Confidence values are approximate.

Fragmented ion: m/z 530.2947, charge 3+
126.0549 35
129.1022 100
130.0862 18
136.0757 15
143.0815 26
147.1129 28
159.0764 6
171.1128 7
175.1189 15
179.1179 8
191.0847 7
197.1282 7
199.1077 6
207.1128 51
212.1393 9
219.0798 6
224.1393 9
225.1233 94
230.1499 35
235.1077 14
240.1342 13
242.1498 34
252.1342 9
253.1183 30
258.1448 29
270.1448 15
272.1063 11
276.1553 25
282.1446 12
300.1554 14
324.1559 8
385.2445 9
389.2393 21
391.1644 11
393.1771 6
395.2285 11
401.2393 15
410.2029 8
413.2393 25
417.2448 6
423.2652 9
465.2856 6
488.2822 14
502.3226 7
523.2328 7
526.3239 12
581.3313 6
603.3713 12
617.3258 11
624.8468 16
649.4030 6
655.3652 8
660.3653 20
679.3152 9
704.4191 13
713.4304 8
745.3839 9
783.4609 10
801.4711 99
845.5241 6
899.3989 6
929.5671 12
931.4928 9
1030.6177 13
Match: [Acetyl]-QVASMTKPTTIIEK, 99%
PTMs: acetylation on the N-terminus
Molecular formula: C69H121N17O23S
Calculated monoisotopic mass: 1587.8542 Da
Mass error: +5.1 ppm
Share of listed intensity explained: 65%
Cleavages seen: 12 of 13
From protein: Fatty acid-binding protein, heart (FABP3, P05413)
Species: Homo sapiens
Observed mass: 1587.862 Da
Ion assignments: 147.1129: y1 | 276.1553: y2 | 389.2393: y3 | 502.3226: y4 | 603.3713: y5 | 704.4191: y6 | 801.4711: y7 | 401.2393: y7++ | 929.5671: y8 | 465.2856: y8++ | 1030.6177: y9 | 581.3313: y10++ | 624.8468: y11++ | 660.3653: y12++ | 270.1448: b2 | 129.1022: y1-H2O | 130.0862: y1-NH3 | 258.1448: y2-H2O | 783.4609: y7-H2O | 252.1342: b2-H2O | 253.1183: b2-NH3 | 324.1559: b3-NH3 | 410.2029: b4-H2O | 143.0815: a1 | 242.1498: a2 | 159.0764: int AS | 171.1128: int VA | 191.0847: int SM-CO | 199.1077: int PT | 212.1393: int TK-H2O | 219.0798: int SM | 230.1499: int TK | 282.1446: int PTT-H2O | 300.1554: int PTT | 391.1644: int ASMT | 413.2393: int PTTI | 526.3239: int PTTII | 655.3652: int PTTIIE

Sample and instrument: The sample originates from Homo sapiens. Proteins were digested with trypsin. Ion dissociation was performed by HCD.